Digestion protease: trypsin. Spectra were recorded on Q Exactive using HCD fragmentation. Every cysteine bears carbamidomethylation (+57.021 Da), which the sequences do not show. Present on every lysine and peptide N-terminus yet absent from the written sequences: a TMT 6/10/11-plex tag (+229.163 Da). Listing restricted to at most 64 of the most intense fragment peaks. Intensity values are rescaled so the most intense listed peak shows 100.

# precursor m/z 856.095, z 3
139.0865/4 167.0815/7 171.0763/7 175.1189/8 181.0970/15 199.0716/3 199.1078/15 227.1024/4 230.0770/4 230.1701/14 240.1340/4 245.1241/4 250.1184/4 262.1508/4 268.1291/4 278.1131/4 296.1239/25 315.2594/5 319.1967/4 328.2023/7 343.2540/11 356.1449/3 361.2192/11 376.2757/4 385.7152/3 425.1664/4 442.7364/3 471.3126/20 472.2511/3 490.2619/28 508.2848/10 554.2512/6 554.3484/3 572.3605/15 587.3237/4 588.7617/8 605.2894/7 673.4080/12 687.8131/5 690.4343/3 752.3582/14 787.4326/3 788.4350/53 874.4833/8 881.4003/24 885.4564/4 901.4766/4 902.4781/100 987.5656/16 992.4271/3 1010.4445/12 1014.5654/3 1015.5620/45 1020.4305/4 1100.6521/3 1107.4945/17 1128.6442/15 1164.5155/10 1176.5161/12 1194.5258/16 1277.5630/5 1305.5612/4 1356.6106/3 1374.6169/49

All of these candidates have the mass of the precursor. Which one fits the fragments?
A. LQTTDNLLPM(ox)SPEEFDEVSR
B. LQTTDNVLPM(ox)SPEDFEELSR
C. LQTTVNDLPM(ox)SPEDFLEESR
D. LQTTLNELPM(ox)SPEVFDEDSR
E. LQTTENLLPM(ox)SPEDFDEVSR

The peptide is LQTTDNLLPM(ox)SPEEFDEVSR (A). The b and y ion matches total 19 for A, 8 for B, 6 for C, 6 for D and 10 for E.

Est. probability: 90%
Peak assignments:
mz,ion
175.1189,y1
262.1508,y2
361.2192,y3
490.2619,y4
605.2894,y5
752.3582,y6
881.4003,y7
1010.4445,y8
1107.4945,y9
554.2512,y9²⁺
1194.5258,y10
343.2540,b1
471.3126,b2
572.3605,b3
673.4080,b4
788.4350,b5
902.4781,b6
1015.5620,b7
1128.6442,b8
245.1241,y2-NH3
472.2511,y4-H2O
992.4271,y8-H2O
1176.5161,y10-H2O
588.7617,y10-H2O²⁺
1277.5630,y11-CH4SO
1374.6169,y12-CH4SO
554.3484,b3-H2O
885.4564,b6-NH3
315.2594,a1
874.4833,a6
987.5656,a7
1100.6521,a8
199.1078,int(PE-CO)
227.1024,int(PE)
230.0770,int(DN)
356.1449,int(PEE)
230.1701,cleaved tag